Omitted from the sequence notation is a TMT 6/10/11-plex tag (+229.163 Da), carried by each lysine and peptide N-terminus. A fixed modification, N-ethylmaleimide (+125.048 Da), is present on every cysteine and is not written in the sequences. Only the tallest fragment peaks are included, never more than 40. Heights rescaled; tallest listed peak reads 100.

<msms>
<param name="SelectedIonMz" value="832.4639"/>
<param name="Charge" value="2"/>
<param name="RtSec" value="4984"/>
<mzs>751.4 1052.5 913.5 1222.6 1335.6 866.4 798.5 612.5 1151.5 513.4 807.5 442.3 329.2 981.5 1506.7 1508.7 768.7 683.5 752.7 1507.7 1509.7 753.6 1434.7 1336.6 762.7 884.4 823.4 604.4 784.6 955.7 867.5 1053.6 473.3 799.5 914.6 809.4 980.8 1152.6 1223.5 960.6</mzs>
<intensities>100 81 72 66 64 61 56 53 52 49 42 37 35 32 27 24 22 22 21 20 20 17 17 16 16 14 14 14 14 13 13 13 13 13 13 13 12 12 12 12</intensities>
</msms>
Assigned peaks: 329.2 is b1 | 442.3 is b2 | 513.4 is b3 | 604.4 is y2 | 612.5 is b4 | 683.5 is b5 | 751.4 is y3 | 798.5 is b6 | 799.5 is b6 iso1 | 823.4 is prec-H2O++ | 866.4 is y4 | 867.5 is y4 iso1 | 913.5 is b7 | 914.6 is b7 iso1 | 981.5 is y5 | 1052.5 is y6 | 1053.6 is y6 iso1 | 1151.5 is y7 | 1152.6 is y7 iso1 | 1222.6 is y8 | 1223.5 is y8 iso1 | 1335.6 is y9 | 1336.6 is y9 iso1
Peptide call: VIAVADDFCK (confidence 0.99)
PTMs: only the fixed ones; Molecular formula: C70[13C]8H124N14[15N]2O21S; Theoretical neutral mass: 1662.9057 Da; Error: +4.5 ppm; Intensity explained: 74%; Cleavages seen: 8 of 9; Precursor neutral mass: 1662.913 Da; Order taken from the database: C9-K10

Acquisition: Organism of origin: Mus musculus. Proteins were subjected to digestion with trypsin. Mass spectrometer: LTQ Orbitrap Velos. Fragmentation method: CID. The fragment scans are low resolution (about ±0.5 m/z).